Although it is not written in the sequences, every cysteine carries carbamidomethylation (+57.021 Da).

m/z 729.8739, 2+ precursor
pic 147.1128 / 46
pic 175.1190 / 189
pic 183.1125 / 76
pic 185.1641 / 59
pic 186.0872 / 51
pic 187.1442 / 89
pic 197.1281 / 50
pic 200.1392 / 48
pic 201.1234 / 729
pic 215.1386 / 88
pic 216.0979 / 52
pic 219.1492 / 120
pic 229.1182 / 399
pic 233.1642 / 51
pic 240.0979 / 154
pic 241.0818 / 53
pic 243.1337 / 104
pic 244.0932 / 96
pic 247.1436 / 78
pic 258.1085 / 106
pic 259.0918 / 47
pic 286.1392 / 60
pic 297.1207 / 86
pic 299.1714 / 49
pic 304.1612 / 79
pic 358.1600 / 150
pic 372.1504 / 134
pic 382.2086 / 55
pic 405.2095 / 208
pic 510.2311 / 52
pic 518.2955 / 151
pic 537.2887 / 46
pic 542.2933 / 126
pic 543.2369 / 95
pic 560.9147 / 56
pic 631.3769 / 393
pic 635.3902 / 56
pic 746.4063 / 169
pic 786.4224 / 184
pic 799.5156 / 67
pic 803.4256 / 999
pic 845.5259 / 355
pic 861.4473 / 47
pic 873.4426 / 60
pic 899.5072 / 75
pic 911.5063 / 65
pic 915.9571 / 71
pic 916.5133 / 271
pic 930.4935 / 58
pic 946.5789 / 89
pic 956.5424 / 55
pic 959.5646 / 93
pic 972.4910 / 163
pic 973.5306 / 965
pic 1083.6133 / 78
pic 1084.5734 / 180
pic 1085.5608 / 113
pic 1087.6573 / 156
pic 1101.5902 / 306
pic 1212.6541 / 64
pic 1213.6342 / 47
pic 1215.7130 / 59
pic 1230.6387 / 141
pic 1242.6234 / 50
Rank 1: DLEQGLGDLLTER 99%
Modifications: none; Monoisotopic mass: 1457.7362 Da; Bonds covered: 11 of 12; Protein match: E3 ubiquitin-protein ligase BRE1A (RNF20, Q5VTR2); Residues: 112-124
Fragment ions:
- 175.1190: y1
- 186.0872: internal QG
- 187.1442: internal LT-CO
- 197.1281: internal LT-H2O
- 201.1234: a2
- 215.1386: internal LT
- 229.1182: b2
- 240.0979: internal EQ-H2O
- 243.1337: internal LE
- 258.1085: internal EQ
- 286.1392: internal LGD
- 299.1714: internal QGL
- 304.1612: y2
- 358.1600: b3
- 405.2095: y3
- 518.2955: y4
- 542.2933: y10-H2O^2+
- 543.2369: b5
- 631.3769: y5
- 746.4063: y6
- 803.4256: y7
- 916.5133: y8
- 973.5306: y9
- 1084.5734: y10-NH3
- 1101.5902: y10
- 1230.6387: y11

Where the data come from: Material from Homo sapiens was analysed. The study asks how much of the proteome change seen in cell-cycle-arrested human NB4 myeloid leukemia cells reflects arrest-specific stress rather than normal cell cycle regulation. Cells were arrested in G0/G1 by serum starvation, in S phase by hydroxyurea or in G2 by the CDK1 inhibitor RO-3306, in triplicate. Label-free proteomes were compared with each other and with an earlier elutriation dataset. Recorded for this sample: strain: NB4; material: cells; medium: RPMI-1640; method: label-free nanoLC-MS/MS, Q Exactive, Top10 HCD. The peptide ions were fragmented by HCD.